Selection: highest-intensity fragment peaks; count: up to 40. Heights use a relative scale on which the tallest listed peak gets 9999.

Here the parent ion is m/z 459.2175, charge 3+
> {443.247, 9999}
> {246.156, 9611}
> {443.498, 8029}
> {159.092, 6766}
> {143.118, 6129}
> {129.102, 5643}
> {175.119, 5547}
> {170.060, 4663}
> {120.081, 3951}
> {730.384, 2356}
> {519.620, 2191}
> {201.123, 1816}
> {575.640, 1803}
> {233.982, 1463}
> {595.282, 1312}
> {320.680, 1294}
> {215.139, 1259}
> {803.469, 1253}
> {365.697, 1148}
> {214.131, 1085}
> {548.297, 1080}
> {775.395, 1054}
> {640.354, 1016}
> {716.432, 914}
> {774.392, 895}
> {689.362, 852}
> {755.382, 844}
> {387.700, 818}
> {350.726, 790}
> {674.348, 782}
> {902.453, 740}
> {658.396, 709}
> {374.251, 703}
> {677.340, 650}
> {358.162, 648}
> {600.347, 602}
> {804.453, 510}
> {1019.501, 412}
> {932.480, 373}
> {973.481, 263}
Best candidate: WDTAFDHEKAR [almost certain]
Mods: none
Theoretical neutral mass: 1374.6317 Da
Protein match: DNA mismatch repair protein Msh6 (Msh6, P54276)
Position in protein: 909-919
Organism: Mus musculus
Observed mass: 1374.631 Da
Matched peaks:
> {443.247, 9999} (?)
> {246.156, 9611} (y2+)
> {443.498, 8029} (?)
> {159.092, 6766} (Imm-W)
> {143.118, 6129} (?)
> {129.102, 5643} (?)
> {175.119, 5547} (y1+)
> {170.060, 4663} (?)
> {120.081, 3951} (Imm-F)
> {730.384, 2356} (?)
> {519.620, 2191} (?)
> {201.123, 1816} (?)
> {575.640, 1803} (?)
> {233.982, 1463} (?)
> {595.282, 1312} (y10++)
> {320.680, 1294} (y5++)
> {215.139, 1259} (?)
> {803.469, 1253} (?)
> {365.697, 1148} (?)
> {214.131, 1085} (?)
> {548.297, 1080} (?)
> {775.395, 1054} (?)
> {640.354, 1016} (y5+)
> {716.432, 914} (?)
> {774.392, 895} (?)
> {689.362, 852} (?)
> {755.382, 844} (y6+)
> {387.700, 818} (?)
> {350.726, 790} (?)
> {674.348, 782} (?)
> {902.453, 740} (y7+)
> {658.396, 709} (?)
> {374.251, 703} (y3+)
> {677.340, 650} (?)
> {358.162, 648} (?)
> {600.347, 602} (?)
> {804.453, 510} (?)
> {1019.501, 412} (?)
> {932.480, 373} (?)
> {973.481, 263} (y8+)

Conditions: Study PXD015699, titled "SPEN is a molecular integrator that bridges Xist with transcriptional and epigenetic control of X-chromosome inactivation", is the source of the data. Biological source: Mus musculus. Protein cleavage by trypsin. The fragmentation method was HCD, and the measurements were made on Q Exactive HF-X.